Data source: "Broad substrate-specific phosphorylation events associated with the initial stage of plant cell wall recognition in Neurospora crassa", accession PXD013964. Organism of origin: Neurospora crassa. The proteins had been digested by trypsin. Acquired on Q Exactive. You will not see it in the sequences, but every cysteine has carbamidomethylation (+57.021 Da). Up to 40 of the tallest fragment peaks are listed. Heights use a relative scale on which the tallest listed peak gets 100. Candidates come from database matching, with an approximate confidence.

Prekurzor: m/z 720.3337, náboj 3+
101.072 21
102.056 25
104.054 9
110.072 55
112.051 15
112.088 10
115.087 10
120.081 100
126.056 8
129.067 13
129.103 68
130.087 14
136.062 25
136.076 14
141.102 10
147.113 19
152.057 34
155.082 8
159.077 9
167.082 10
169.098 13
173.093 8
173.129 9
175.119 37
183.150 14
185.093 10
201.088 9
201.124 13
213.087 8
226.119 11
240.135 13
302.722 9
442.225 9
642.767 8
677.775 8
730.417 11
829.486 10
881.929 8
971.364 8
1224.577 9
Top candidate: RGS(ph)DAFEGAMEVVNLLSQR (60%)
Observed mass: 2157.979 Da
Ion assignments: immonium F at 120.081; y1 at 175.119; immonium E at 102.056; immonium Q at 101.072; y6 at 730.417; immonium R-NH3 at 112.088; y7 at 829.486; immonium M at 104.054; b9 at 971.364